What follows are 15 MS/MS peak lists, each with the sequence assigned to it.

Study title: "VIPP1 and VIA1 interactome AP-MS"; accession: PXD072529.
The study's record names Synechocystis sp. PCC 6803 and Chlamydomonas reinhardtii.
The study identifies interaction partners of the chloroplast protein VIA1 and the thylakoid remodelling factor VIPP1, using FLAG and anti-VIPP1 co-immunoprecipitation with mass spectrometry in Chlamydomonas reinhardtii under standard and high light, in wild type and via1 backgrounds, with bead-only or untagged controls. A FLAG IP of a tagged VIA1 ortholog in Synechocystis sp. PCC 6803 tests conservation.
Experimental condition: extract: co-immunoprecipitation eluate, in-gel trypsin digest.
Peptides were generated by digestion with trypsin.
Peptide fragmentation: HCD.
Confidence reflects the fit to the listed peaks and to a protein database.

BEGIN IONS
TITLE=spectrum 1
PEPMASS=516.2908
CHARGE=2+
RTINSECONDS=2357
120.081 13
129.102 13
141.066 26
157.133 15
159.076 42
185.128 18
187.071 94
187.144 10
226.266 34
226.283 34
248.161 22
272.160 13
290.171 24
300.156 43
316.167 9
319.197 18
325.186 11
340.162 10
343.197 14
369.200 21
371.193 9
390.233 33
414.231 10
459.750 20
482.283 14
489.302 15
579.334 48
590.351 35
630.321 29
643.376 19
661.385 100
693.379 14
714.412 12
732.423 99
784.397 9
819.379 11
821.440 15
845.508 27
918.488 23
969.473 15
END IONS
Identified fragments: 248.161 = y2, 319.197 = y3, 390.233 = y4, 489.302 = y5, 590.351 = y6, 661.385 = y7, 732.423 = y8, 845.508 = y9, 187.071 = b2, 300.156 = b3, 371.193 = b4, 129.102 = y1-H2O, 643.376 = y7-H2O, 714.412 = y8-H2O, 159.076 = a2, 272.160 = a3, 343.197 = a4, 157.133 = LA-CO internal, 185.128 = LA internal
Likeliest peptide: GELAATVAATK
Match confidence: very strong, 99%
Modified residues: none
Share of listed intensity explained: 61%
Backbone bonds with an ion: 8 of 10
Protein: Uncharacterized protein (CHLRE_18g749797v5, A0A2K3CNK3)
Position in protein: 1241-1251
Organism: Chlamydomonas reinhardtii

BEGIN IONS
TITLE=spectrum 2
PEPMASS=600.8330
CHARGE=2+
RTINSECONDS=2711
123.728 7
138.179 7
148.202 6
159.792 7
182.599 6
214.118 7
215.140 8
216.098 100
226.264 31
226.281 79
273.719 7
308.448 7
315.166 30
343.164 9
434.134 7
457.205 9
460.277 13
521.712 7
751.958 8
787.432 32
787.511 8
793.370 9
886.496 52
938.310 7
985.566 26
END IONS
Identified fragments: 460.277 = y4, 787.432 = y7, 886.496 = y8, 985.566 = y9, 216.098 = b2, 315.166 = b3, 214.118 = NV internal, 343.164 = NVE internal, 457.205 = NNVE internal
Likeliest peptide: TNVVNNVEIAK
Match confidence: strong, 90%
Modified residues: none
Share of listed intensity explained: 57%
Backbone bonds with an ion: 4 of 10
Protein: eIF5Bbm (EIF5Bbp, D5LAU2)
Position in protein: 34-44
Organism: Chlamydomonas reinhardtii

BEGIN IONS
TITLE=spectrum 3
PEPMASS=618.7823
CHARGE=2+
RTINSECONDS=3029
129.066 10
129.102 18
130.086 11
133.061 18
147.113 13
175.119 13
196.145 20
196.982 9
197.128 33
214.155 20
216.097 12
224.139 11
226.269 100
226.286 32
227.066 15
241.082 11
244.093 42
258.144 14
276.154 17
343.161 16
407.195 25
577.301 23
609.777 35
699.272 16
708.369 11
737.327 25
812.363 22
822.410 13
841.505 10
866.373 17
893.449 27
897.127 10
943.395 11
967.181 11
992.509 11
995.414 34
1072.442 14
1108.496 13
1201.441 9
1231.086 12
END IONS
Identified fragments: 147.113 = y1, 276.154 = y2, 407.195 = y3, 577.301 = y5, 737.327 = y6, 866.373 = y7, 995.414 = y8, 1108.496 = y9, 129.102 = y1-H2O, 130.086 = y1-NH3, 258.144 = y2-H2O, 224.139 = b2-H2O, 699.272 = b6-H2O, 812.363 = b7-H2O, 943.395 = b8-H2O, 1072.442 = b9-H2O, 214.155 = a2, 609.777 = prec-H2O++
Likeliest peptide: QLEEC[Carbamidomethyl]GLMEK
Match confidence: very strong, 99%
Modified residues: carbamidomethylation on C5
Share of listed intensity explained: 43%
Backbone bonds with an ion: 8 of 9
Protein: Small ribosomal subunit protein eS19 (CHLRE_02g106600v5, A8I403)
Position in protein: 110-119
Organism: Chlamydomonas reinhardtii

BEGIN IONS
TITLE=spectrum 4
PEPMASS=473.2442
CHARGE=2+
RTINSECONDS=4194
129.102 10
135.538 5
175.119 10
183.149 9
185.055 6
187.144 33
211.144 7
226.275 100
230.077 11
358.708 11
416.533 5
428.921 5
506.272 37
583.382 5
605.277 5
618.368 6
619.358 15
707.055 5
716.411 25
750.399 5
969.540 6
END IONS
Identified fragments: 175.119 = y1, 506.272 = y4, 619.358 = y5, 716.411 = y6, 358.708 = y6++, 230.077 = b2
Likeliest peptide: DNPLMSIR
Match confidence: very strong, 98%
Modified residues: none
Share of listed intensity explained: 34%
Backbone bonds with an ion: 4 of 7
Protein: Coatomer subunit alpha (CHLRE_13g565850v5, A0A2K3CZA0)
Position in protein: 351-358
Organism: Chlamydomonas reinhardtii

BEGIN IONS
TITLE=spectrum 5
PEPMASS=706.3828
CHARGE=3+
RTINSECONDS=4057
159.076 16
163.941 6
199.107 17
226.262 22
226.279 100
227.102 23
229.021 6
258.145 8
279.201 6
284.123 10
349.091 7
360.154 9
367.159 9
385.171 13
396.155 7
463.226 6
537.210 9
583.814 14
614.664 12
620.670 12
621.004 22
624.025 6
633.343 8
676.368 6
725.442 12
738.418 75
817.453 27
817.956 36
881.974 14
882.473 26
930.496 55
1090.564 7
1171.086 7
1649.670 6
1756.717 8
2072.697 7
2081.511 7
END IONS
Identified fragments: 725.442 = y6, 583.814 = y10++, 633.343 = y11++, 738.418 = y13++, 817.453 = y15++, 881.974 = y16++, 930.496 = y17++, 620.670 = y17+++, 159.076 = b2, 258.145 = b3, 284.123 = PEG internal, 385.171 = PEGT internal, 621.004 = y17+++ iso1, 817.956 = y15++ iso1, 882.473 = y16++ iso1
Likeliest peptide: TGVPEGTPIVTPQDLPSRPR
Match confidence: strong, 90%
Modified residues: none
Share of listed intensity explained: 54%
Backbone bonds with an ion: 8 of 19

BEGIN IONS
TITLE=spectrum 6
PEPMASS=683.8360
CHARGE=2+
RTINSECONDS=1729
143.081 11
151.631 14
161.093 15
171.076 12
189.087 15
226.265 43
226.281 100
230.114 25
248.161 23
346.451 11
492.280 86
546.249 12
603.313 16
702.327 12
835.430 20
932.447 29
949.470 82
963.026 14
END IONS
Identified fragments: 248.161 = y2, 492.280 = y4, 835.430 = y7, 949.470 = y8, 189.087 = b2, 603.313 = y5-NH3, 932.447 = y8-NH3, 171.076 = b2-H2O, 161.093 = a2, 230.114 = TQ internal
Likeliest peptide: TSTQNTNQPFTK
Match confidence: strong, 90%
Modified residues: none
Share of listed intensity explained: 60%
Backbone bonds with an ion: 5 of 11
Protein: ATP-dependent Clp protease proteolytic subunit (clpP, P42380)
Position in protein: 248-259
Organism: Chlamydomonas reinhardtii

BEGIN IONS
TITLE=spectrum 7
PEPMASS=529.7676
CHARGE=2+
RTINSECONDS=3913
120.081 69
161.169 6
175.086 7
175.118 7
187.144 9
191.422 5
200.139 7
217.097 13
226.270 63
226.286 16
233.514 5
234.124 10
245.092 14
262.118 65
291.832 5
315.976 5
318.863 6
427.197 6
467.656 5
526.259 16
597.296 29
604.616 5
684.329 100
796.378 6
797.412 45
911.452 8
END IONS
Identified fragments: 175.118 = y1, 526.259 = y4, 597.296 = y5, 684.329 = y6, 797.412 = y7, 911.452 = y8, 262.118 = b2, 245.092 = b2-NH3, 234.124 = a2, 120.081 = imm(F)
Likeliest peptide: FNISAYTSR
Match confidence: very strong, 99%
Modified residues: none
Share of listed intensity explained: 68%
Backbone bonds with an ion: 6 of 8
Protein: Eukaryotic translation initiation factor 3 subunit F (CHLRE_16g654500v5, A0A2K3CT30)
Position in protein: 133-141
Organism: Chlamydomonas reinhardtii

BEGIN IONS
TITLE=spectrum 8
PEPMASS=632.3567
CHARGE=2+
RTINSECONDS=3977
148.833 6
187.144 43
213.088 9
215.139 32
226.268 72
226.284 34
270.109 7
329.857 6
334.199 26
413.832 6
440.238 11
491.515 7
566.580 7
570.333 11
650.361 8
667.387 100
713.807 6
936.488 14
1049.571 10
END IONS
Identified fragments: 570.333 = y5, 667.387 = y6, 334.199 = y6++, 440.238 = y8++, 936.488 = y9, 1049.571 = y10, 215.139 = b2, 650.361 = y6-NH3, 187.144 = a2, 213.088 = PD internal, 270.109 = GPD internal
Likeliest peptide: TIIGPDPPGLQR
Match confidence: strong, 90%
Modified residues: none
Share of listed intensity explained: 66%
Backbone bonds with an ion: 5 of 11
Protein: Uncharacterized protein (CHLRE_10g421300v5, A0A2K3D970)
Position in protein: 219-230
Organism: Chlamydomonas reinhardtii

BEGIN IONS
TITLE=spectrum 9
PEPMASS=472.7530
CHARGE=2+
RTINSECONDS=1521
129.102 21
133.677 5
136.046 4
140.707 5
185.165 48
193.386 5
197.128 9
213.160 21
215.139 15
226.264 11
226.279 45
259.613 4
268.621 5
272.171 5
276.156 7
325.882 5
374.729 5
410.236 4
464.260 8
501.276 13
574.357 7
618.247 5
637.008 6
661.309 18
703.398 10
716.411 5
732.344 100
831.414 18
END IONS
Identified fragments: 272.171 = y2, 501.276 = y4, 661.309 = y5, 732.344 = y6, 831.414 = y7, 213.160 = b2, 185.165 = a2
Likeliest peptide: IVAC[Carbamidomethyl]TQPR
Match confidence: very strong, 99%
Modified residues: carbamidomethylation on C4
Share of listed intensity explained: 54%
Backbone bonds with an ion: 5 of 7
Protein: RNA helicase (CHLRE_03g182950v5, A0A2K3DXU4)
Position in protein: 96-103
Organism: Chlamydomonas reinhardtii

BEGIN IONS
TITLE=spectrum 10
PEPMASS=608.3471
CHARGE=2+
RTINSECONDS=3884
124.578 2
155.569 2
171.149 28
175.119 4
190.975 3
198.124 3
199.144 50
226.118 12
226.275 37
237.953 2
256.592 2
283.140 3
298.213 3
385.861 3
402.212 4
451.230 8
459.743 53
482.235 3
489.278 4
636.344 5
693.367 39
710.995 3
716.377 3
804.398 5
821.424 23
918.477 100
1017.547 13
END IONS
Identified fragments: 175.119 = y1, 489.278 = y5, 636.344 = y6, 693.367 = y7, 821.424 = y8, 918.477 = y9, 459.743 = y9++, 1017.547 = y10, 199.144 = b2, 298.213 = b3, 804.398 = y8-NH3, 402.212 = y8-H2O++, 451.230 = y9-NH3++, 171.149 = a2, 198.124 = PQ-CO internal, 226.118 = PQ internal, 283.140 = PQG internal
Likeliest peptide: VVVPQGFSAGVR
Match confidence: very strong, 99%
Modified residues: none
Share of listed intensity explained: 85%
Backbone bonds with an ion: 7 of 11
Protein: Metallo-beta-lactamase domain-containing protein (CHLRE_10g431400v5, A8IBA2)
Position in protein: 129-140
Organism: Chlamydomonas reinhardtii

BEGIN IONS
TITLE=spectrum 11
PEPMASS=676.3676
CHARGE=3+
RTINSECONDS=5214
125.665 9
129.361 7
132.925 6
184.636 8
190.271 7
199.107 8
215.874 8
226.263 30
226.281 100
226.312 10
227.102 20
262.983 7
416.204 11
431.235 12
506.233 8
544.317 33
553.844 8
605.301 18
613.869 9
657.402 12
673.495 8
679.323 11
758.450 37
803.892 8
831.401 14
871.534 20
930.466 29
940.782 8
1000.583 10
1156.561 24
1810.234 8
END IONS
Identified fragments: 431.235 = y3, 544.317 = y4, 657.402 = y5, 758.450 = y6, 871.534 = y7, 1000.583 = y8, 605.301 = b6, 930.466 = b9, 1156.561 = b11, 506.233 = PGVHD internal
Likeliest peptide: VPGVHDPLDPELTILQQR
Match confidence: strong, 90%
Modified residues: none
Share of listed intensity explained: 40%
Backbone bonds with an ion: 8 of 17

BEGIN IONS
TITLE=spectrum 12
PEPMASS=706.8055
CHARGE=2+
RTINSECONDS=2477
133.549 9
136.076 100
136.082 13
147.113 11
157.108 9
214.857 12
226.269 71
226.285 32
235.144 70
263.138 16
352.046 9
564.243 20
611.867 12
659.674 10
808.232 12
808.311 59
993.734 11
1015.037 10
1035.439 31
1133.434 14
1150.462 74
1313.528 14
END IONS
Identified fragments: 147.113 = y1, 564.243 = y4, 808.311 = y6, 1035.439 = y8, 1150.462 = y9, 1313.528 = y10, 263.138 = b2, 1133.434 = y9-NH3, 235.144 = a2, 136.076 = imm(Y)
Likeliest peptide: VYDNLDEC[Carbamidomethyl]EQK
Match confidence: very strong, 99%
Modified residues: carbamidomethylation on C8
Share of listed intensity explained: 66%
Backbone bonds with an ion: 6 of 10
Protein: Uncharacterized protein (CHLRE_01g004450v5, A0A2K3E4Y0)
Position in protein: 148-158
Organism: Chlamydomonas reinhardtii

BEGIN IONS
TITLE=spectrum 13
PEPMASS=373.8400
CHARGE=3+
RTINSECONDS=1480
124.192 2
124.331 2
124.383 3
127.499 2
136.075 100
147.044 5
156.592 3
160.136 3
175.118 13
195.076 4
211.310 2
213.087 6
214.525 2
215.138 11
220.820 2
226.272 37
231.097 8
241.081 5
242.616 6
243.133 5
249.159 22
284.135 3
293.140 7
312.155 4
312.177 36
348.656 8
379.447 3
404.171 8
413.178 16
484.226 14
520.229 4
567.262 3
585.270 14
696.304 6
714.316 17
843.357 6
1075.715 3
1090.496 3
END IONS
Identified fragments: 175.118 = y1, 312.177 = y2, 156.592 = y2++, 484.226 = y4, 242.616 = y4++, 585.270 = y5, 293.140 = y5++, 714.316 = y6, 843.357 = y7, 567.262 = y5-H2O, 284.135 = y5-H2O++, 696.304 = y6-H2O, 348.656 = y6-H2O++, 413.178 = y7-H2O++, 249.159 = a2, 213.087 = ET-H2O internal, 215.138 = LE-CO internal, 231.097 = ET internal, 243.133 = LE internal, 136.075 = imm(Y)
Likeliest peptide: YLEETGDHR
Match confidence: very strong, 99%
Modified residues: none
Share of listed intensity explained: 76%
Backbone bonds with an ion: 6 of 8
Protein: 60S acidic ribosomal protein P0 (CHLRE_12g520500v5, A8J5Z0)
Position in protein: 69-77
Organism: Chlamydomonas reinhardtii

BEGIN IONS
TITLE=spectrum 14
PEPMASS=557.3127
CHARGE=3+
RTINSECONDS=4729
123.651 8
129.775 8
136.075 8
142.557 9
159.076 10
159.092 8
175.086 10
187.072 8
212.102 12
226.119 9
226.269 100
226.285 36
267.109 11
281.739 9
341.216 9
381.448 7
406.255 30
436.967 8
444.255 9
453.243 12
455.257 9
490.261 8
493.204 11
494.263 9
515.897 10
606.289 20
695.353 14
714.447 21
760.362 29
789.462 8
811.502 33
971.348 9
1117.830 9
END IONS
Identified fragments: 714.447 = y6, 811.502 = y7, 406.255 = y7++, 267.109 = b2, 493.204 = b4, 606.289 = b5, 760.362 = b7, 341.216 = LQV internal, 453.243 = PNLQ internal, 455.257 = NLQV internal, 494.263 = PEIPG internal
Likeliest peptide: EHPEIPGVPNLQVIK
Match confidence: strong, 90%
Modified residues: none
Share of listed intensity explained: 38%
Backbone bonds with an ion: 6 of 14
Protein: Plectin/eS10 N-terminal domain-containing protein (CHLRE_09g411100v5, A8J4Q3)
Position in protein: 31-45
Organism: Chlamydomonas reinhardtii

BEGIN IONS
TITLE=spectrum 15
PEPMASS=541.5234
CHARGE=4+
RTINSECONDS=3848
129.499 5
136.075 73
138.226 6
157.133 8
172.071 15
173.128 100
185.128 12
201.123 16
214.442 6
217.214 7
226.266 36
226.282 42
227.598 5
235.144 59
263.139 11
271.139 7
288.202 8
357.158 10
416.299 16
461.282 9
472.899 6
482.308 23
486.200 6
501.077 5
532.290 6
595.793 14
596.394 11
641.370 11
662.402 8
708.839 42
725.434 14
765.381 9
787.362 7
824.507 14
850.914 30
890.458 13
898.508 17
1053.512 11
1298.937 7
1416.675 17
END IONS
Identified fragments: 416.299 = y3, 890.458 = y7, 1053.512 = y8, 595.793 = y9++, 1416.675 = y11, 708.839 = y11++, 472.899 = y11+++, 765.381 = y12++, 850.914 = y14++, 201.123 = b2, 173.128 = a2, 172.071 = GN internal, 235.144 = YV-CO internal, 263.139 = YV internal, 271.139 = VGN internal, 136.075 = imm(Y)
Likeliest peptide: SIYVGNLPEHYTEEDLRK
Match confidence: strong, 90%
Modified residues: none
Share of listed intensity explained: 61%
Backbone bonds with an ion: 8 of 17
Protein: RRM domain-containing protein (CHLRE_03g169150v5, A0A2K3DWY6)
Position in protein: 284-301
Organism: Chlamydomonas reinhardtii